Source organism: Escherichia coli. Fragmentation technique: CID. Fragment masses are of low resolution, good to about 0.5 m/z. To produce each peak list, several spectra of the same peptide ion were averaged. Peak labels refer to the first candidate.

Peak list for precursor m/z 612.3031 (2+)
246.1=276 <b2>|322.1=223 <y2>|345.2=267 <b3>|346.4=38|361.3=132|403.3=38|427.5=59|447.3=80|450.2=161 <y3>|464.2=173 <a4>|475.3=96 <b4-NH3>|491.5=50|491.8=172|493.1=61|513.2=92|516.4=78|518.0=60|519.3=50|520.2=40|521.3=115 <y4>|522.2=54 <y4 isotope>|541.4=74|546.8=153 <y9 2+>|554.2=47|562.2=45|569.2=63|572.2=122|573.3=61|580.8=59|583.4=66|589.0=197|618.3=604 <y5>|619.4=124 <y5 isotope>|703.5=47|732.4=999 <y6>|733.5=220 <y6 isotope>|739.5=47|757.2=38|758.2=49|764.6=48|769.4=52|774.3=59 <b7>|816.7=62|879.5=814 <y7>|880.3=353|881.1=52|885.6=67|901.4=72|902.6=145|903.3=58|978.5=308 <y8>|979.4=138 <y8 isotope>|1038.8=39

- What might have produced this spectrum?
  MNVFNPAQFR - 99%

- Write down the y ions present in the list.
  y2, y3, y4, y5, y6, y7, y8 and y9.

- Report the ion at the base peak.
  m/z 732.4 is labelled y6, which refers to the last 6 residues (NPAQFR), charge 1+.

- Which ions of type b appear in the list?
  b2, b3 and b7.